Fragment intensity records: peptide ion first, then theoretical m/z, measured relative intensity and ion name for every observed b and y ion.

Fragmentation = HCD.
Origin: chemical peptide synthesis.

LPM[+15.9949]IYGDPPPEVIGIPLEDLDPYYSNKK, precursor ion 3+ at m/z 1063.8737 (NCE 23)
1751.885 = 3 (y15)
1694.864 = 2 (y14)
1608.834 = 17 (b15)
1581.780 = 52 (y13)
1495.750 = 12 (b14)
1490.238 = 2 (y26²⁺)
1438.729 = 4 (b13)
1416.721 = 4 (y25²⁺)
1371.643 = 3 (y11)
1360.179 = 14 (y24²⁺)
1325.645 = 9 (b12)
1278.647 = 14 (y23²⁺)
1250.136 = 7 (y22²⁺)
1242.600 = 4 (y10)
1226.576 = 10 (b11)
1192.623 = 100 (y21²⁺)
1144.096 = 6 (y20²⁺)
1127.573 = 4 (y9)
1095.570 = 3 (y19²⁺)
1014.489 = 6 (y8)
1000.481 = 3 (b9)
932.988 = 4 (y16²⁺)
903.428 = 3 (b8)
899.462 = 38 (y7)
876.446 = 10 (y15²⁺)
847.935 = 4 (y14²⁺)
806.375 = 73 (b7)
791.393 = 86 (y13²⁺)
691.348 = 7 (b6)
686.325 = 3 (y11²⁺)
639.346 = 3 (y5)
634.327 = 19 (b5)
564.290 = 4 (y9²⁺)
476.283 = 6 (y4)
471.264 = 21 (b4)
450.235 = 11 (y7²⁺)
389.251 = 2 (y3)
358.180 = 10 (b3)
211.144 = 6 (b2)
147.113 = 2 (y1)

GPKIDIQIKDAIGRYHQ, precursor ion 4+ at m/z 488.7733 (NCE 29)
1087.564 = 2 (y9)
959.469 = 12 (y8)
865.514 = 8 (b8)
844.442 = 6 (y7)
835.455 = 6 (y14²⁺)
834.975 = 2 (b15²⁺)
778.913 = 14 (y13²⁺)
773.405 = 5 (y6)
753.444 = 10 (b14²⁺)
752.430 = 20 (b7)
721.399 = 8 (y12²⁺)
664.857 = 11 (y11²⁺)
660.321 = 21 (y5)
632.355 = 2 (y16³⁺)
624.372 = 33 (b6)
602.672 = 100 (b16³⁺)
600.828 = 50 (y10²⁺)
600.004 = 37 (y15³⁺)
590.340 = 20 (b11²⁺)
557.306 = 45 (y14³⁺)
556.986 = 6 (b15³⁺)
554.822 = 15 (b10²⁺)
544.286 = 60 (y9²⁺)
519.611 = 18 (y13³⁺)
511.287 = 73 (b5)
502.631 = 6 (b14³⁺)
497.308 = 2 (b9²⁺)
481.269 = 71 (y12³⁺)
480.238 = 40 (y8²⁺)
447.199 = 2 (y3)
443.574 = 4 (y11³⁺)
422.725 = 20 (y7²⁺)
400.888 = 7 (y10³⁺)
396.261 = 16 (b4)
387.206 = 5 (y6²⁺)
376.719 = 10 (b7²⁺)
363.193 = 5 (y9³⁺)
330.664 = 3 (y5²⁺)
312.689 = 3 (b6²⁺)
284.135 = 8 (y2)
283.176 = 18 (b3)
256.147 = 3 (b5²⁺)
155.081 = 23 (b2)
147.076 = 80 (y1)

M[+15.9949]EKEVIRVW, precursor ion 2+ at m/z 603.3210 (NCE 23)
929.557 = 53 (y7)
801.462 = 100 (y6)
746.375 = 28 (b6)
672.419 = 43 (y5)
633.291 = 33 (b5)
573.351 = 50 (y4)
534.223 = 26 (b4)
501.276 = 80 (b8²⁺)
465.282 = 58 (y7²⁺)
460.267 = 28 (y3)
451.742 = 21 (b7²⁺)
405.180 = 14 (b3)
277.085 = 38 (b2)
205.097 = 28 (y1)

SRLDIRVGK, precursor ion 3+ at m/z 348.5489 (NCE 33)
687.415 = 7 (y6)
585.336 = 8 (b5)
472.251 = 100 (b4)
459.304 = 19 (y4)
449.267 = 6 (b8²⁺)
371.222 = 37 (b6²⁺)
357.224 = 14 (b3)
303.203 = 6 (y3)
286.698 = 41 (y5²⁺)
244.140 = 19 (b2)
204.134 = 16 (y2)
147.113 = 34 (y1)

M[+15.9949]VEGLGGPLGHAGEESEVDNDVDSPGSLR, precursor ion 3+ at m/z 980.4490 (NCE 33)
1875.820 = 3 (y18)
1804.783 = 7 (y17)
1618.719 = 5 (y15)
1489.677 = 9 (y14)
1450.663 = 3 (b15)
1402.645 = 6 (y13)
1347.118 = 8 (y27²⁺)
1282.597 = 8 (y26²⁺)
1273.602 = 16 (y12)
1254.545 = 7 (b25²⁺)
1254.086 = 3 (y25²⁺)
1197.544 = 18 (y24²⁺)
1174.533 = 32 (y11)
1169.033 = 8 (y23²⁺)
1140.522 = 8 (y22²⁺)
1064.519 = 3 (b11)
1059.506 = 28 (y10)
1035.454 = 5 (y20²⁺)
1006.943 = 7 (y19²⁺)
945.464 = 15 (y9)
927.460 = 2 (b10)
830.437 = 32 (y8)
757.355 = 3 (b8)
731.368 = 41 (y7)
616.341 = 100 (y6)
603.281 = 3 (b6)
529.309 = 33 (y5)
433.175 = 23 (b4)
432.257 = 4 (y4)
376.154 = 39 (b3)
375.235 = 2 (y3)
288.203 = 4 (y2)
247.111 = 50 (b2)
175.119 = 16 (y1)

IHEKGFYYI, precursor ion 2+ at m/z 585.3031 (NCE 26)
1038.504 = 40 (b8)
919.456 = 34 (y7)
875.441 = 48 (b7)
528.761 = 100 (y8²⁺)
519.756 = 57 (b8²⁺)
295.165 = 51 (y2)
251.150 = 38 (b2)
132.102 = 28 (y1)

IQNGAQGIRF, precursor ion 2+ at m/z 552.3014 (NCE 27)
990.512 = 7 (y9)
862.453 = 100 (y8)
782.416 = 1 (b8)
748.410 = 21 (y7)
691.389 = 5 (y6)
669.331 = 1 (b7)
620.352 = 12 (y5)
612.310 = 1 (b6)
495.759 = 11 (y9²⁺)
492.293 = 12 (y4)
484.251 = 1 (b5)
435.271 = 1 (y3)
431.730 = 1 (y8²⁺)
413.214 = 2 (b4)
356.193 = 5 (b3)
322.187 = 8 (y2)
242.150 = 34 (b2)
166.086 = 4 (y1)

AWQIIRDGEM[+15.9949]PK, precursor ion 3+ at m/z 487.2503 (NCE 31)
1074.561 = 1 (y9)
961.477 = 3 (y8)
848.393 = 1 (y7)
694.853 = 13 (y11²⁺)
692.292 = 3 (y6)
601.814 = 100 (y10²⁺)
577.265 = 4 (y5)
537.784 = 34 (y9²⁺)
520.244 = 1 (y4)
481.242 = 13 (y8²⁺)
442.243 = 1 (b7²⁺)
424.700 = 4 (y7²⁺)
391.201 = 4 (y3)
386.182 = 3 (b3)
289.136 = 1 (y5²⁺)
258.124 = 25 (b2)
244.166 = 22 (y2)
147.113 = 10 (y1)

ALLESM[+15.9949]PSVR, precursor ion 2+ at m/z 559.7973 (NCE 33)
1047.550 = 1 (y9)
934.466 = 68 (y8)
821.382 = 93 (y7)
758.375 = 20 (b7)
692.340 = 100 (y6)
661.323 = 1 (b6)
605.308 = 18 (y5)
524.279 = 2 (y9²⁺)
514.287 = 2 (b5)
467.737 = 10 (y8²⁺)
458.272 = 89 (y4)
427.255 = 3 (b4)
411.195 = 1 (y7²⁺)
361.219 = 2 (y3)
346.673 = 5 (y6²⁺)
303.157 = 1 (y5²⁺)
298.213 = 20 (b3)
274.187 = 2 (y2)
185.128 = 75 (b2)
175.119 = 12 (y1)

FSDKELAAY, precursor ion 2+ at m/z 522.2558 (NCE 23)
896.436 = 16 (y8)
862.430 = 100 (b8)
809.404 = 20 (y7)
791.393 = 66 (b7)
720.356 = 14 (b6)
694.377 = 2 (y6)
607.272 = 3 (b5)
566.282 = 1 (y5)
478.230 = 2 (b4)
437.239 = 1 (y4)
431.719 = 16 (b8²⁺)
396.200 = 9 (b7²⁺)
360.682 = 1 (b6²⁺)
350.135 = 1 (b3)
324.155 = 5 (y3)
253.118 = 44 (y2)
235.108 = 10 (b2)
182.081 = 91 (y1)

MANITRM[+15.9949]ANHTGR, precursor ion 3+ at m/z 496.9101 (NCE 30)
679.341 = 84 (y12²⁺)
643.823 = 100 (y11²⁺)
586.801 = 23 (y10²⁺)
584.290 = 5 (y5)
531.260 = 6 (b5)
530.259 = 39 (y9²⁺)
479.735 = 4 (y8²⁺)
470.247 = 23 (y4)
333.188 = 6 (y3)
317.128 = 13 (b3)
235.627 = 7 (y4²⁺)
232.140 = 4 (y2)
203.085 = 28 (b2)
175.119 = 10 (y1)